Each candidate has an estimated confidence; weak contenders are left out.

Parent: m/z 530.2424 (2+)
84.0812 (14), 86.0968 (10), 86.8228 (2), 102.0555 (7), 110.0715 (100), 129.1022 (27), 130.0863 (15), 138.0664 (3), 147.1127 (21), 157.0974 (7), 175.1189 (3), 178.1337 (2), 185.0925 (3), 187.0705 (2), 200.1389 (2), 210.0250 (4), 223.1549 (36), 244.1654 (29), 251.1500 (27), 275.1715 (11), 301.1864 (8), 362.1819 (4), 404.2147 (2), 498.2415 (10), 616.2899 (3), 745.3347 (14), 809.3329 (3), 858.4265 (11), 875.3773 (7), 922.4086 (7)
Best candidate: HLEEM[Oxidation]EGAK
Estimated probability: 99%
Mods: oxidation on M5
Elemental formula: C43H70N12O17S
Calculated mass: 1058.4703 Da
Share of listed intensity explained: 78%
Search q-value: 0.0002
Measured neutral mass: 1058.470 Da
Order taken from the database: H1-L2, E3-M5, G7-A8
Ion assignments:
84.0812	imm(K-17)
86.0968	imm(L/I)
102.0555	imm(E)
110.0715	imm(H)
129.1022	y1-18
130.0863	y1-17
147.1127	y1
187.0705	internal EG
200.1389	y2-18
223.1549	a2
251.1500	b2
275.1715	y3
362.1819	b3-18
404.2147	y4
498.2415	parent-64(2+)
616.2899	y6-64
745.3347	y7-64
809.3329	y7

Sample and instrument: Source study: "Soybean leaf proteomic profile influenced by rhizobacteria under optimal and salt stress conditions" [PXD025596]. Sampled organism(s): Glycine max. Sample details: material: leaf; setting: growth chamber, vermiculite; time: 28 days after planting. Cleaved with trypsin. Spectra from Q Exactive HF.